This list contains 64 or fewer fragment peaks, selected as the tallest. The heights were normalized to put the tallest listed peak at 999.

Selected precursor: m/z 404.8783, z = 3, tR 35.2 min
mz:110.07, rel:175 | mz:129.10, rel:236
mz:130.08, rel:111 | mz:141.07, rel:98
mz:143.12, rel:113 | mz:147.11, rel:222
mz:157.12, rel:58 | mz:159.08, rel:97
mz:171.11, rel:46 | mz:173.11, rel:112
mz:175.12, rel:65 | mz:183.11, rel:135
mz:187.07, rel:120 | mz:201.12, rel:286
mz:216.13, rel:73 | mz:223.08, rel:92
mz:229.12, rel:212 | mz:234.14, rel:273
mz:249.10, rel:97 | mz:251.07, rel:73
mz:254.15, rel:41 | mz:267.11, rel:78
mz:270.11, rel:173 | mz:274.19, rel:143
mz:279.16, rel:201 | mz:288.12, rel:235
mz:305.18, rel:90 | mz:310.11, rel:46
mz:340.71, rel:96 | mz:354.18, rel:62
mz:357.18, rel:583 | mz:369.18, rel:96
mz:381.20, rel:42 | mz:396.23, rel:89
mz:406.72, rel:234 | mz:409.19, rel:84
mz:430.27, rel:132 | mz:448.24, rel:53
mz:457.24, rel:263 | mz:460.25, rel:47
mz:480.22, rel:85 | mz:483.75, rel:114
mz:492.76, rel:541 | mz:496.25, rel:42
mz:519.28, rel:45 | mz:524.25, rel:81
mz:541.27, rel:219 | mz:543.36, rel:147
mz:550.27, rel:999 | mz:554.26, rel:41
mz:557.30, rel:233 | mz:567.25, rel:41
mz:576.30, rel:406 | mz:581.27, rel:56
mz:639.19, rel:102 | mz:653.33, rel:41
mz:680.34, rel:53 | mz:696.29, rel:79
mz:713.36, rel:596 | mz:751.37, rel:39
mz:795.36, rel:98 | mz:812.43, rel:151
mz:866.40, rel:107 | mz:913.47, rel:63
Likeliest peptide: LDATVHGDVASK (99%)
PTMs: none
Calculated mass: 1211.6146 Da
Explained intensity: 63%
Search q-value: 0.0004
Protein: protein disulfide-isomerase (HPBE_LOCUS6202, A0A183FHF8)
Taxon: Heligmosomoides polygyrus
Residues the ladder does not order: D8-V9
Matched peaks: 147.11 is y1, 234.14 is y2, 305.18 is y3, 519.28 is y5, 576.30 is y6, 713.36 is y7, 357.18 is y7^2+, 812.43 is y8, 406.72 is y8^2+, 913.47 is y9, 457.24 is y9^2+, 492.76 is y10^2+, 550.27 is y11^2+, 229.12 is b2, 129.10 is y1-18, 216.13 is y2-18, 448.24 is y9-18^2+, 483.75 is y10-18^2+, 541.27 is y11-18^2+, 201.12 is a2, 143.12 is int(VA-28), 159.08 is int(AS), 171.11 is int(VA), 187.07 is int(DA), 310.11 is int(HGD), 110.07 is immonium H

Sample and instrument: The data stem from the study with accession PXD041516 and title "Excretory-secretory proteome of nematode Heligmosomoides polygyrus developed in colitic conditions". Taxonomy: Heligmosomoides polygyrus bakeri. Sample conditions: material: excretory-secretory products; time: L4 stage (6 days post infection). Proteins were proteolysed with trypsin. These spectra were measured on LTQ Orbitrap Elite.